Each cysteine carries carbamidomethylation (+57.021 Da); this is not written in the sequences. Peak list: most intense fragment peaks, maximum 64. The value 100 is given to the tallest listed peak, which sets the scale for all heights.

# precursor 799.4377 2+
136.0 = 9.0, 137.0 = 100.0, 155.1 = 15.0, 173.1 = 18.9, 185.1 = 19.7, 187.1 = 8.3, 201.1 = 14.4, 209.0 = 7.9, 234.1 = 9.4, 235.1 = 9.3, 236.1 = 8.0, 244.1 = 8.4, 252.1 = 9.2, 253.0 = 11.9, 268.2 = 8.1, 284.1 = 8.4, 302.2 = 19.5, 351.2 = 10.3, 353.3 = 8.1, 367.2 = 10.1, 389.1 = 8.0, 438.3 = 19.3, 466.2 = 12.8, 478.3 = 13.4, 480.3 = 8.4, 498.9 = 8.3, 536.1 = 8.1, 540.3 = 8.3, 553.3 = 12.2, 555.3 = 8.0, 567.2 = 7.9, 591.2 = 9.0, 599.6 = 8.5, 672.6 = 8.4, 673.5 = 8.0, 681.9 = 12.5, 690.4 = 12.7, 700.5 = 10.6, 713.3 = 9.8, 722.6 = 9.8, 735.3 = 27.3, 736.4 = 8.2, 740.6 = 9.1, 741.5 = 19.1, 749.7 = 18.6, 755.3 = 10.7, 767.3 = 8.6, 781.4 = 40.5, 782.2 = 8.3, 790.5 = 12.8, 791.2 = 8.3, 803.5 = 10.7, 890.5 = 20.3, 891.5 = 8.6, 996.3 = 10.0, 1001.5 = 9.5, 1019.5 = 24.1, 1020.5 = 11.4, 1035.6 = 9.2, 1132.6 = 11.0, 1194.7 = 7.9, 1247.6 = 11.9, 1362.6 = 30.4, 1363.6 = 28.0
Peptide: VK[Label:13C(6)15N(2)]DDIESLHDK[Label:13C(6)15N(2)]FK[Label:13C(6)15N(2)]
P(correct): 0.99
Alternatives: none
Modified residues: a heavy SILAC label on K2, a heavy SILAC label on K11 and a heavy SILAC label on K13
Molecular formula: C52[13C]18H112N12[15N]6O23
Theoretical neutral mass: 1596.8574 Da
Intensity explained: 47%
Protein match: Cytoplasmic dynein 1 heavy chain 1 (DYNC1H1, Q14204)
Protein's organism: Homo sapiens
Residues the ladder does not order: V1-K2, E6-S7
Marked peaks:
m/z 137.0: y1-18
m/z 155.1: y1
m/z 236.1: b2
m/z 284.1: y2-18
m/z 302.2: y2
m/z 351.2: b3
m/z 438.3: y3
m/z 466.2: b4
m/z 553.3: y4
m/z 567.2: y9^2
m/z 681.9: y11^2
m/z 690.4: y5
m/z 767.3: a7
m/z 790.5: parent-18^2
m/z 803.5: y6
m/z 890.5: y7 or b8-18
m/z 1001.5: y8-18
m/z 1019.5: y8
m/z 1020.5: y8 isotope
m/z 1132.6: y9
m/z 1247.6: y10
m/z 1362.6: y11
m/z 1363.6: y11 isotope

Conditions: The material is from Homo sapiens. The mass spectrometer used for acquisition was Orbitrap Fusion. MS2 resolution: low (0.5 m/z tolerance).